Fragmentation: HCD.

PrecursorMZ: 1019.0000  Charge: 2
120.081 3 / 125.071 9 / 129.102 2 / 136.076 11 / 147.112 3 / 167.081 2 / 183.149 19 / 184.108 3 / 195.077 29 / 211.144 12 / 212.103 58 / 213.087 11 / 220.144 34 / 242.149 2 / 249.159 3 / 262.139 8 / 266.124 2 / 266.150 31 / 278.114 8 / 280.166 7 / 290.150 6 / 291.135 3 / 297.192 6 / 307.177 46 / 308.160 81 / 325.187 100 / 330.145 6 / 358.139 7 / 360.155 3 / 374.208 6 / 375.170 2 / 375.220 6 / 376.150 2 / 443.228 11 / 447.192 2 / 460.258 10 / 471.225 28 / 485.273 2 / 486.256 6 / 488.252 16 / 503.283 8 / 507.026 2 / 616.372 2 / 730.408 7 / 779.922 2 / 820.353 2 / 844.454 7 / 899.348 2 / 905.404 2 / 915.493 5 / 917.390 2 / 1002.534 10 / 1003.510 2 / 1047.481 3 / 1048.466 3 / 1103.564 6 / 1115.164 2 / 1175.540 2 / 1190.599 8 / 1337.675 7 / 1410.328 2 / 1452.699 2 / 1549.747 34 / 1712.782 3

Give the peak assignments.
325.187 b3; 308.160 b3-NH3; 212.103 b2; 307.177 b3-H2O; 1549.747 y14; 195.077 b2-NH3; 471.225 b4-NH3; 183.149 internal-PL-CO; 488.252 b4; 211.144 internal-PL; 136.076 Y immonium; 213.087 internal-PD; 460.258 a4; 1002.534 y9; 262.139 y2; 1190.599 y11; 503.283 y4; 1337.675 y12; 844.454 y7; 730.408 y6; 374.208 internal-PLY; 1103.564 y10; 297.192 a3; 486.256 y4-NH3; 375.220 y3; 915.493 y8; 147.112 y1; 360.155 internal-PDF; 184.108 a2; 120.081 F immonium; 376.150 internal-YPD; 1452.699 y13; 485.273 y4-H2O; 616.372 y5; 242.149 internal-IQ; 917.390 b8-NH3; 1175.540 b11-H2O; 129.102 y1-H2O

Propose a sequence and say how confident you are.
NPLYPDFSTSANNIQIDK
Certainty: 0.99

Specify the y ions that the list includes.
y1, y2, y3, y4, y5, y6, y7, y8, y9, y10, y11, y12, y13 and y14.

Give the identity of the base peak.
Ion b3 is the peak at m/z 325.187: the first 3 residues (NPL), charge 1+.

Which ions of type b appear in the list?
b2, b3 and b4.